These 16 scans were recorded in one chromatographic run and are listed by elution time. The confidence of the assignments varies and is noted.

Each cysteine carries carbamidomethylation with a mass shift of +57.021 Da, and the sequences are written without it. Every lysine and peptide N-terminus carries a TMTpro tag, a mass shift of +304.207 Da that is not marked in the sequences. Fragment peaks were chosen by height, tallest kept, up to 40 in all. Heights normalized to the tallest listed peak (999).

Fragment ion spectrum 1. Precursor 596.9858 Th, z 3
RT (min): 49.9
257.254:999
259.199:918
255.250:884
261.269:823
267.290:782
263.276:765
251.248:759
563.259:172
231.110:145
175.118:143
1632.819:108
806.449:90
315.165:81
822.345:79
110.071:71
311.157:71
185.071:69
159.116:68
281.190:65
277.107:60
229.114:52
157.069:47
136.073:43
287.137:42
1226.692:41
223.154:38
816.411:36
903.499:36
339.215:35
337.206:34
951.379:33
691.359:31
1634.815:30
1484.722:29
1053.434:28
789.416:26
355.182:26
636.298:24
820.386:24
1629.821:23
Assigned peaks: y1 = 175.118 | y4 = 563.259 | y7 = 822.345 | y8 = 951.379 | b6 = 1226.692
Peptide matches: {"KTEGSDLCDR": "favoured"}
Measured neutral mass: 1787.936 Da

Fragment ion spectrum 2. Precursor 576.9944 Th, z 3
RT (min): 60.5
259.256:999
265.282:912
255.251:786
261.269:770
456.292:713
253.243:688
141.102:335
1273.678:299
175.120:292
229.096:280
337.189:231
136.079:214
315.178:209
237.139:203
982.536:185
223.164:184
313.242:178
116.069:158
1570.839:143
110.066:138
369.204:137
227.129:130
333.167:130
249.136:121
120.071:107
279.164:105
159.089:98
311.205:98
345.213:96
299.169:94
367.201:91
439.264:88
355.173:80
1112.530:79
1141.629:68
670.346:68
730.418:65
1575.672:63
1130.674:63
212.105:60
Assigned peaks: y1 = 175.120 | y4 = 456.292 | y9 = 982.536 | b9 = 1273.678 | y4-NH3 = 439.264 | b4-NH3 = 730.418 | b8-NH3 = 1141.629
Peptide matches: {"ATNRPNSIDPALR": "favoured"}
Measured neutral mass: 1727.961 Da

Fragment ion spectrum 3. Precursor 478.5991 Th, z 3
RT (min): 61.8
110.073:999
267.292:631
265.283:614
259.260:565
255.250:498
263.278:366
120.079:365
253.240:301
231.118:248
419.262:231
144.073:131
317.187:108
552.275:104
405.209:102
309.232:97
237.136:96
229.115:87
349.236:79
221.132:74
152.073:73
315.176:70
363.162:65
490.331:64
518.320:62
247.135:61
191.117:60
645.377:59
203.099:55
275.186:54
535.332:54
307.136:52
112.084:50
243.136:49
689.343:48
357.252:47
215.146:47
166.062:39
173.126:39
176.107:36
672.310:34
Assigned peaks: y3 = 405.209 | y4 = 552.275 | y5 = 689.343 | b1 = 419.262 | b2 = 518.320 | y2-NH3++ = 144.073 | y5-NH3 = 672.310 | a2 = 490.331 | H immonium = 110.073 | F immonium = 120.079
Peptide matches: {"NVQVHFTER": "uncertain"}
Measured neutral mass: 1432.775 Da

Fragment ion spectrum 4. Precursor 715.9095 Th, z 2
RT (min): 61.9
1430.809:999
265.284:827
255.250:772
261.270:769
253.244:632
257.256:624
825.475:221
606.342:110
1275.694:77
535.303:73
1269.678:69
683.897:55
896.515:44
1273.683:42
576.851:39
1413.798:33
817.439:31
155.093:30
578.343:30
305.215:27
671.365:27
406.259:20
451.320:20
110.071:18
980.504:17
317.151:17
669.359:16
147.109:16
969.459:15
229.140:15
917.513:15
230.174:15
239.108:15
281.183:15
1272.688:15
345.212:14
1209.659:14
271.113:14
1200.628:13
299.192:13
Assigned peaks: y1 = 451.320 | y5 = 825.475 | y6 = 896.515 | b1 = 406.259 | b2 = 535.303 | b3 = 606.342 | b6 = 817.439 | b7 = 980.504 | a3 = 578.343 | p = 1430.809 | tag ion = 305.215
Peptide matches: {"TEAPGGYK": "uncertain"}
Measured neutral mass: 1429.804 Da

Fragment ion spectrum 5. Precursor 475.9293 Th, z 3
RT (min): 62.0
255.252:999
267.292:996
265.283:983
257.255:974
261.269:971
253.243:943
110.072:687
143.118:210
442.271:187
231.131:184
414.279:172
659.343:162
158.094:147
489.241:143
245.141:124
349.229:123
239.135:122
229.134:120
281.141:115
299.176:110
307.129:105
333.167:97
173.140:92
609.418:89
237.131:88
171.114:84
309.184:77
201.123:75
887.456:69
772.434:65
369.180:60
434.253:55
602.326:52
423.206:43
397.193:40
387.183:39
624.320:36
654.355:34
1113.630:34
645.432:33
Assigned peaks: y5 = 489.241 | y6 = 602.326 | y7 = 659.343 | y8 = 772.434 | y9 = 887.456 | b1 = 442.271 | b3 = 654.355 | y1-NH3 = 158.094 | a1 = 414.279 | H immonium = 110.072
Peptide matches: {"HPDLGLGGAER": "probable"}
Chemical formula: C55[13C]7H101N17[15N]2O19
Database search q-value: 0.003
Measured neutral mass: 1424.766 Da

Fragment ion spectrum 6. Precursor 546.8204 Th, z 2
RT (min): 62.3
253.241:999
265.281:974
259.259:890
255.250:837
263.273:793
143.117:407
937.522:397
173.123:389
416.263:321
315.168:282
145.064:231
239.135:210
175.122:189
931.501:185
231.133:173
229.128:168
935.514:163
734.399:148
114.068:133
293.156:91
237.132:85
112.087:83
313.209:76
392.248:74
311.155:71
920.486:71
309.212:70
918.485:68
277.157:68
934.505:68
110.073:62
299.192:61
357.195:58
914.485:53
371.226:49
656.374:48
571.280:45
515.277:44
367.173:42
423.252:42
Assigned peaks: y1 = 175.122 | y4 = 416.263 | b1 = 392.248 | b5 = 734.399 | y2-NH3 = 229.128 | y6-NH3 = 571.280 | R-NH3 immonium = 112.087
Peptide matches: {"SIGDGIAR": "favoured"}
Measured neutral mass: 1091.626 Da

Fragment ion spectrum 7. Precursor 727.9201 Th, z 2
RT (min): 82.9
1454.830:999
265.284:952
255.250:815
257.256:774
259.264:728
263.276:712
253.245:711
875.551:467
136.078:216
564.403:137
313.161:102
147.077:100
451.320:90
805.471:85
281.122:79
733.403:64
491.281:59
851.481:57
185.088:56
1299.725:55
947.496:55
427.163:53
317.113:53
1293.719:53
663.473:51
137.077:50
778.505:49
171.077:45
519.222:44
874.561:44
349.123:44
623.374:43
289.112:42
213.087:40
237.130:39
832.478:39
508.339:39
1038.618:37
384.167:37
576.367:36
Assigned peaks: y1 = 451.320 | y2 = 508.339 | y3 = 623.374 | y5 = 851.481 | b2 = 491.281 | b4 = 733.403 | b5 = 832.478 | b6 = 947.496 | a3 = 576.367 | p = 1454.830
Peptide matches: {"ADIEVDGK": "favoured"}
Measured neutral mass: 1453.826 Da

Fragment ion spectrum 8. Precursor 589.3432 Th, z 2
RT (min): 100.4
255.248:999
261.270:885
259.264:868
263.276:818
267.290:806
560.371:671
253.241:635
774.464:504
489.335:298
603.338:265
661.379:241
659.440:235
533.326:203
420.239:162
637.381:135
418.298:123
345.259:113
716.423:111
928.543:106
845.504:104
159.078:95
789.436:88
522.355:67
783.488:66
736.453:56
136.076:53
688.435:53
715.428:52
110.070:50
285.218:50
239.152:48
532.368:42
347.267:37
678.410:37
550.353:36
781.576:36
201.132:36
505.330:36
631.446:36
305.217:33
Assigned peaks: b1 = 418.298 | b2 = 489.335 | b3 = 560.371 | b4 = 659.440 | b5 = 774.464 | b6 = 845.504 | b7-H2O = 928.543 | a4 = 631.446
Peptide matches: {"LAAVDATVN": "secure"}
Chemical formula: C45[13C]7H89N11[15N]2O17
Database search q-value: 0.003
Measured neutral mass: 1176.672 Da

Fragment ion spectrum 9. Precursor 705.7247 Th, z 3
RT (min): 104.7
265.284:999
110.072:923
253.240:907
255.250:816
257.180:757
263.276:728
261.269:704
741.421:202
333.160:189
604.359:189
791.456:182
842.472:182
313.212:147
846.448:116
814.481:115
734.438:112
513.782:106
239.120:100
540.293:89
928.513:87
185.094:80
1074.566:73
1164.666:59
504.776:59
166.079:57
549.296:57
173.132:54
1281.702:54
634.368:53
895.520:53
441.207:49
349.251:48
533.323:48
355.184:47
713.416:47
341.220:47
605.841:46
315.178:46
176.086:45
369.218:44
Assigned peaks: y4 = 734.438 | y5 = 791.456 | y6 = 928.513 | b2 = 533.323 | b3 = 634.368 | b5 = 846.448 | b7 = 1074.566 | b4-H2O = 713.416 | H immonium = 110.072
Peptide matches: {"IDTPDIDIHGPEGK": "probable"}
Chemical formula: C81[13C]14H153N19[15N]4O30
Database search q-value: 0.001
Measured neutral mass: 2114.152 Da

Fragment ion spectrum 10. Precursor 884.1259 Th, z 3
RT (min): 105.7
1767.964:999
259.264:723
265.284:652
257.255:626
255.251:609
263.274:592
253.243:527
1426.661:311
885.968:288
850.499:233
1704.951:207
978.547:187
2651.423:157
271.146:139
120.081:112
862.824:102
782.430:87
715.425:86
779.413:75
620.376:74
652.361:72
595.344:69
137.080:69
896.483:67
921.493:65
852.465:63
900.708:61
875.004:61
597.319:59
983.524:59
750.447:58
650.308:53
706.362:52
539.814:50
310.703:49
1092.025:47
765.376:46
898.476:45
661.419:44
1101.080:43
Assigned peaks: y6 = 850.499 | y8 = 978.547 | b4 = 782.430 | b5 = 896.483 | b6 = 983.524 | b10 = 1426.661 | F immonium = 120.081
Peptide matches: {"NTVYNSDDNVFVGAPTGSGK": "favoured"}
Measured neutral mass: 2649.356 Da

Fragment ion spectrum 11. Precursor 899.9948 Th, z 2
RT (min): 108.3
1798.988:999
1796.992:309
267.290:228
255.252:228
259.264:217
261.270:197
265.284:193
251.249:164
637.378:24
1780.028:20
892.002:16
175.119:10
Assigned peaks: y3 = 637.378 | p = 1798.988
Peptide matches: {"ADGLCLEVEGK": "uncertain"}
Measured neutral mass: 1797.975 Da

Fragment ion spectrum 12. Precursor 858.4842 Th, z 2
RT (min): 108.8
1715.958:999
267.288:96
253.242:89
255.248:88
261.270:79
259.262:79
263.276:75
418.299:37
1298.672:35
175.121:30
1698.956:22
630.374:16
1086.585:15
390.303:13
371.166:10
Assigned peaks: y1 = 175.121 | y10 = 1086.585 | y12 = 1298.672 | b1 = 418.299 | b3 = 630.374 | a1 = 390.303 | p = 1715.958
Peptide matches: {"LPDGQVITIGNER": "probable"}
Chemical formula: C68[13C]7H127N19[15N]2O24
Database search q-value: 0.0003
Measured neutral mass: 1714.954 Da

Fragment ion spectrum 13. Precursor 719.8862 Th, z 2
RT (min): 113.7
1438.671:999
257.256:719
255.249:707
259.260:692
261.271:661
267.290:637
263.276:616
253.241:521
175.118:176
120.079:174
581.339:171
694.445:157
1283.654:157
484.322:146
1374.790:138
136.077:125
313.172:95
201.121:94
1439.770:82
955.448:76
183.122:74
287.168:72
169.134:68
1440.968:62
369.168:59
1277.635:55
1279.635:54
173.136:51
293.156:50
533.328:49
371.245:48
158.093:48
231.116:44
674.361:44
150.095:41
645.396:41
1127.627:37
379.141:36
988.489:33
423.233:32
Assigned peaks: y1 = 175.118 | y3 = 371.245 | y4 = 484.322 | b5 = 955.448 | y1-NH3 = 158.093 | y5-H2O = 581.339 | F immonium = 120.079
Peptide matches: {"FEVCDLPVR": "uncertain"}
Measured neutral mass: 1437.758 Da

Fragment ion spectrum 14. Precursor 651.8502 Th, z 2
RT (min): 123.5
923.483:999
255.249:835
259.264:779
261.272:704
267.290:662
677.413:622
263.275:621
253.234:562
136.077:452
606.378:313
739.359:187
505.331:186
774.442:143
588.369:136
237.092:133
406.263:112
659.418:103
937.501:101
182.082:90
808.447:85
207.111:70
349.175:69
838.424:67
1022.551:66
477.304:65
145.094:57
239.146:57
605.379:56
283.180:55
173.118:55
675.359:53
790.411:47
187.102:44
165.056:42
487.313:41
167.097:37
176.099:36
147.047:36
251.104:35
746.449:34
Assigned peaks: y1 = 182.082 | b1 = 406.263 | b2 = 505.331 | b3 = 606.378 | b4 = 677.413 | b5 = 808.447 | b6 = 923.483 | b7 = 1022.551 | b3-H2O = 588.369 | Y immonium = 136.077
Peptide matches: {"TVTAMDVVY": "secure"}
Chemical formula: C52[13C]7H96N10[15N]2O18S
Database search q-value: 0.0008
Measured neutral mass: 1301.686 Da

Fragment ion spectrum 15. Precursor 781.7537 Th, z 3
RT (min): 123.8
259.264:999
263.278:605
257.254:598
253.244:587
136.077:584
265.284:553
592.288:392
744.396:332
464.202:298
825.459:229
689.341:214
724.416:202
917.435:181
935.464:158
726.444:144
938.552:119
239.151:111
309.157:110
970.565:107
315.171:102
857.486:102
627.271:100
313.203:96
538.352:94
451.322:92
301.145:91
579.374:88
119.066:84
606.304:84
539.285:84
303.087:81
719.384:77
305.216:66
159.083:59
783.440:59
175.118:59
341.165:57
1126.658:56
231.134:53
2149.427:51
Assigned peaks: y1 = 175.118 | y7 = 744.396 | y8 = 857.486 | y9 = 970.565 | y11 = 1126.658 | b3 = 592.288 | b4 = 689.341 | b6 = 917.435 | y6-H2O++ = 315.171 | tag ion = 305.216
Peptide matches: {"DGDPPMPTTGVILPSGNTLR isolated at M+1": "probable"}
Chemical formula: C95[13C]7H169N25[15N]2O33S
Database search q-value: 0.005
Measured neutral mass: 2342.239 Da (M+1 peak)

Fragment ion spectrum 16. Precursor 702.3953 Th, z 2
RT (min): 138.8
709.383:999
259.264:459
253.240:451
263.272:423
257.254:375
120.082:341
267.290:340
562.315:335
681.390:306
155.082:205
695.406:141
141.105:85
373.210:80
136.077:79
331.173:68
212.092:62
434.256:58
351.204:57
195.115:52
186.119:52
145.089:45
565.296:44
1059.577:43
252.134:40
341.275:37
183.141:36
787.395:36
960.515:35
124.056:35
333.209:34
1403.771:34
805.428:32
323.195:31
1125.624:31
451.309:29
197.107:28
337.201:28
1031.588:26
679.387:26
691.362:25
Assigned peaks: y7 = 695.406 | b1 = 434.256 | b3 = 562.315 | b4 = 709.383 | b7 = 960.515 | b8 = 1059.577 | a4 = 681.390 | a8 = 1031.588 | internal-PPG = 252.134 | internal-PPGV = 351.204 | F immonium = 120.082
Peptide matches: {"EAGFPPGVVNI": "secure"}
Chemical formula: C59[13C]7H103N13[15N]2O18
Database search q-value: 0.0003
Measured neutral mass: 1402.776 Da

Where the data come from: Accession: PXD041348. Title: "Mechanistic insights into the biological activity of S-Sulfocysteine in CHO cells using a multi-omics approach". Taxonomy: Cricetulus griseus. The sample: run type: fraction series; strain: CHO-K1 GS; material: cells; extract: tryptic peptides, high pH reversed-phase fraction; fraction: fraction 2. Enzyme used for proteolysis: trypsin. Analysis was carried out on timsTOF Pro.